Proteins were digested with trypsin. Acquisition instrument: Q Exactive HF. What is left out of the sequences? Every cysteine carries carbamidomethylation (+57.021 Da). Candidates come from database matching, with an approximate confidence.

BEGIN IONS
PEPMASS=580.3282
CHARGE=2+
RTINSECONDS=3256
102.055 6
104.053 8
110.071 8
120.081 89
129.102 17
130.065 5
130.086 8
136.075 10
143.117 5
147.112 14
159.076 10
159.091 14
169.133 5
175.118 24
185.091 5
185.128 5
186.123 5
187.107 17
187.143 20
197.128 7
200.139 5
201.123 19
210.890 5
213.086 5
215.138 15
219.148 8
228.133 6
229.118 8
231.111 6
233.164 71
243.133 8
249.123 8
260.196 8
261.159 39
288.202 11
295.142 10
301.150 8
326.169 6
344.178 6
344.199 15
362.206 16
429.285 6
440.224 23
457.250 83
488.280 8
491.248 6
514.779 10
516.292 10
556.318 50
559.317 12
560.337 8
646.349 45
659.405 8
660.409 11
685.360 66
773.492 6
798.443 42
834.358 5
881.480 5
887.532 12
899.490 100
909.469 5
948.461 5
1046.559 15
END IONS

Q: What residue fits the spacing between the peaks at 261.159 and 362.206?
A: gap=101.047; residue=threonine (T); residue mass=101.048

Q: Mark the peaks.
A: imm E = 102.055, imm F = 120.081, int. VP-CO = 169.133, y1 = 175.118, int. TL-CO = 187.143, int. VP = 197.128, int. EV-CO = 201.123, int. TL = 215.138, int. EV = 229.118, int. FT-H2O = 231.111, a2 = 233.164, int. LE = 243.133, int. FT = 249.123, b2 = 261.159, int. EVP = 326.169, int. TLE = 344.178, b3-H2O = 344.199, b3 = 362.206, y4-NH3 = 440.224, y4 = 457.250, int. FTLE = 491.248, y9-H2O²⁺ = 514.779, y5 = 556.318, y6 = 685.360, y7 = 798.443, y8-H2O = 881.480, y8 = 899.490, y9 = 1046.559

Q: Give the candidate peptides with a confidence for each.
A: IFTLEVPGQR
Reliability: 0.99

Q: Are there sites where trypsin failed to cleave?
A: The peptide contains none.

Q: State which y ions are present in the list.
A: y1, y4, y5, y6, y7, y8 and y9.